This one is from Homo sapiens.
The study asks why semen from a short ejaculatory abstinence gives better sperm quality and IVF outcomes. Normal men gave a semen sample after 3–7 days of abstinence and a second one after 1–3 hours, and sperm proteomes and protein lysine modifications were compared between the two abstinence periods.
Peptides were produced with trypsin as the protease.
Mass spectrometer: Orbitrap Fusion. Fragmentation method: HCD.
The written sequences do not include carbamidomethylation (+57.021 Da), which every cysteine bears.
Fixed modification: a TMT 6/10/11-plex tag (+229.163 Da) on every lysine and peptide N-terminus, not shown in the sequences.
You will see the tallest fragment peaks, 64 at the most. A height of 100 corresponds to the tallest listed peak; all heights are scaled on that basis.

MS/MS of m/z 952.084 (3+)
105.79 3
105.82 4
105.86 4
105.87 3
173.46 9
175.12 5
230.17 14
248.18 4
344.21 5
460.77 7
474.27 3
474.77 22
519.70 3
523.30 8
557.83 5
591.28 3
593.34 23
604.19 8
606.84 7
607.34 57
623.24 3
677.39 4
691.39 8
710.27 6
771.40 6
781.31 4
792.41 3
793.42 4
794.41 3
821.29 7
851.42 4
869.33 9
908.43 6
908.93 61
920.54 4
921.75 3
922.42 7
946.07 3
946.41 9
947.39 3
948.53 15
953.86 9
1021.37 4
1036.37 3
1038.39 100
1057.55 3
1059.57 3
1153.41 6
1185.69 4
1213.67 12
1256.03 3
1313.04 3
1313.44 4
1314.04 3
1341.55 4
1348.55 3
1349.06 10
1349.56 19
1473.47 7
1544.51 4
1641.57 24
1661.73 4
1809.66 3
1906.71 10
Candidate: NSCKPPAPACCDPCASCQCR (confidence 99%)
Mods: only the fixed ones
Chemical formula: C106[13C]8H186N34[15N]2O37S6
Intensity explained: 72%
Backbone bonds with an ion: 14 of 19
Source protein: Agouti-signaling protein (ASIP, P42127)
Protein's organism: Homo sapiens
Neutral mass: 2853.230 Da
Assignments:
175.12	y(1)
230.17	intact tag
344.21	b(1)
474.77	b(4)++
519.70	y(8)++
523.30	b(5)++
591.28	b(3)
604.19	int PACCD
607.34	b(7)++
623.24	y(4)
691.39	b(9)++
710.27	y(5)
771.40	b(10)++
781.31	y(6)
821.29	y(13)++
851.42	b(11)++
908.93	b(12)++
920.54	a(4)
946.41	parent-NH3+++
948.53	b(4)
953.86	y(16)++
1021.37	y(8)-NH3
1038.39	y(8)
1153.41	y(9)
1185.69	a(7)
1213.67	b(7)
1256.03	y(19)++
1313.44	y(10)
1473.47	y(11)
1544.51	y(12)
1641.57	y(13)
1809.66	y(15)
1906.71	y(16)